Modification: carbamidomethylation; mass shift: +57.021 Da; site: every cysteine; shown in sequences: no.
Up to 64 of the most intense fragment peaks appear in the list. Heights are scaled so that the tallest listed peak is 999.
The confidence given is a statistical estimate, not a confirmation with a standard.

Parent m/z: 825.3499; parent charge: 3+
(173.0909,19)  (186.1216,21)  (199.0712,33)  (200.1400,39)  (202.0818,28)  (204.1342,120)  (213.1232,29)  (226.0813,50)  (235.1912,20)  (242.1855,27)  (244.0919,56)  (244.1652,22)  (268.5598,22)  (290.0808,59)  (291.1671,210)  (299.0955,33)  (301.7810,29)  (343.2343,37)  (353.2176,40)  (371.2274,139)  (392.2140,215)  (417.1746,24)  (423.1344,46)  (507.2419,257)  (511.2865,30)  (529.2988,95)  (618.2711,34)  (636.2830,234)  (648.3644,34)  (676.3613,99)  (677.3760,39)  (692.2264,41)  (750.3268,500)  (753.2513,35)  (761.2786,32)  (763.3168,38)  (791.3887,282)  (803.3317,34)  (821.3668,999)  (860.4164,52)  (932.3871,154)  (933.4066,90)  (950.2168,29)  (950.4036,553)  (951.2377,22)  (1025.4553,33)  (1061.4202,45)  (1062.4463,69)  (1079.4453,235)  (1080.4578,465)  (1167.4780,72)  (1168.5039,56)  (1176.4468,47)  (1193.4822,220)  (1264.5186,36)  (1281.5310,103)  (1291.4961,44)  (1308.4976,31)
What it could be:
1. KIEGTFDCESNNEEANEDTSGK, confident
PTMs: only the fixed ones
Monoisotopic mass: 2473.0187 Da
Precursor error: +3.7 ppm
Cleavages seen: 17 of 21
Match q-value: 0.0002
From protein: Uncharacterized protein (SMACR_05542, A0A8S9A1P9)
Protein positions: 346-367
Residues the ladder does not order: K1-I2, G4-T5, C8-E9, G21-K22
Annotated peaks:
(173.0909,19)[n/a]  (186.1216,21)[b3^2]  (199.0712,33)[n/a]  (200.1400,39)[n/a]  (202.0818,28)[internal SN]  (204.1342,120)[y2]  (213.1232,29)[n/a]  (226.0813,50)[internal NE-H2O]  (235.1912,20)[n/a]  (242.1855,27)[b2]  (244.0919,56)[internal NE]  (244.1652,22)[n/a]  (268.5598,22)[n/a]  (290.0808,59)[internal CE]  (291.1671,210)[y3]  (299.0955,33)[n/a]  (301.7810,29)[n/a]  (343.2343,37)[a3]  (353.2176,40)[b3-H2O]  (371.2274,139)[b3]  (392.2140,215)[y4]  (417.1746,24)[n/a]  (423.1344,46)[internal FDC]  (507.2419,257)[y5]  (511.2865,30)[b5-H2O]  (529.2988,95)[b5]  (618.2711,34)[y6-H2O]  (636.2830,234)[y6]  (648.3644,34)[n/a]  (676.3613,99)[b6]  (677.3760,39)[n/a]  (692.2264,41)[n/a]  (750.3268,500)[y7]  (753.2513,35)[n/a]  (761.2786,32)[n/a]  (763.3168,38)[n/a]  (791.3887,282)[b7]  (803.3317,34)[n/a]  (821.3668,999)[y8]  (860.4164,52)[n/a]  (932.3871,154)[y9-H2O]  (933.4066,90)[b8-H2O]  (950.2168,29)[n/a]  (950.4036,553)[y9]  (951.2377,22)[n/a]  (1025.4553,33)[n/a]  (1061.4202,45)[y10-H2O]  (1062.4463,69)[b9-H2O]  (1079.4453,235)[y10]  (1080.4578,465)[b9]  (1167.4780,72)[b10]  (1168.5039,56)[n/a]  (1176.4468,47)[y11-NH3]  (1193.4822,220)[y11]  (1264.5186,36)[b11-NH3]  (1281.5310,103)[b11]  (1291.4961,44)[n/a]  (1308.4976,31)[n/a]

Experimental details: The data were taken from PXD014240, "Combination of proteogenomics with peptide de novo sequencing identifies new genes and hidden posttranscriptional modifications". The biological source of the sample is Sordaria macrospora. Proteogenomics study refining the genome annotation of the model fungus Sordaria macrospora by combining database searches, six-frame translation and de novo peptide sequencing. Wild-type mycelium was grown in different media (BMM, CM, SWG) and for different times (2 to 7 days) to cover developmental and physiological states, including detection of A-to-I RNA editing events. The sample: strain: R19027 (wild type); genotype: wild type; genome: PRJNA391581; material: mycelium; time: 7 days; medium: BMM liquid medium; method: trypsin digestion, pH 8. Protease: trypsin.